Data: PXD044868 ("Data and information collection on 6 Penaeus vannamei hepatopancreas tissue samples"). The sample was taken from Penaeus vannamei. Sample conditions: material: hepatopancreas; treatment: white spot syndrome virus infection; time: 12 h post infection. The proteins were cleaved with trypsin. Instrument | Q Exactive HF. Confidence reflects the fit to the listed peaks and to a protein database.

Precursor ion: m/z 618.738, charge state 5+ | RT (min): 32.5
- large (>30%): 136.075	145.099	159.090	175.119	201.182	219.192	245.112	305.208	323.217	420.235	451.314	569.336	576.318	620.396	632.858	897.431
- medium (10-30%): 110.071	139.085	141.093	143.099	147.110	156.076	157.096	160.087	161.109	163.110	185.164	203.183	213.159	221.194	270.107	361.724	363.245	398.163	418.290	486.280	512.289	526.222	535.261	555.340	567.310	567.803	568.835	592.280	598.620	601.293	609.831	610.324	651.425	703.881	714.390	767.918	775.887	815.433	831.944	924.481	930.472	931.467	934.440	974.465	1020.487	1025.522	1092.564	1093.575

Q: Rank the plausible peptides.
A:
#1 [iTRAQ8plex]-DDGLK[iTRAQ8plex]PGDQQYLQSVDDRK[iTRAQ8plex] - 99%

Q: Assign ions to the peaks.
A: Y immonium = 136.08; PGD internal = 270.11; whole tag = 305.21; y(3)^2+ = 361.72; PGDQ internal = 398.16; b(1) = 420.24; y(1) = 451.31; y(6)^2+ = 512.29; PGDQQ internal = 526.22; b(2) = 535.26; y(7)-18^2+ = 567.31; y(7)-17^2+ = 567.80; b(5)^2+ = 569.34; y(7)^2+ = 576.32; b(3) = 592.28; y(8)^2+ = 632.86; b(8)^2+ = 703.88; y(9)^2+ = 714.39; b(9)^2+ = 767.92; b(10)^2+ = 831.94; b(13)-17^2+ = 1025.52

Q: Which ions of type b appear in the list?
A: b1, b2, b3, b5, b8, b9 and b10.

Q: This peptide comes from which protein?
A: Succinate dehydrogenase [ubiquinone] iron-sulfur subunit, mitochondrial (C7M84_001082, A0A423TUV4), residues 163 to 181 (shared; other genes: 1).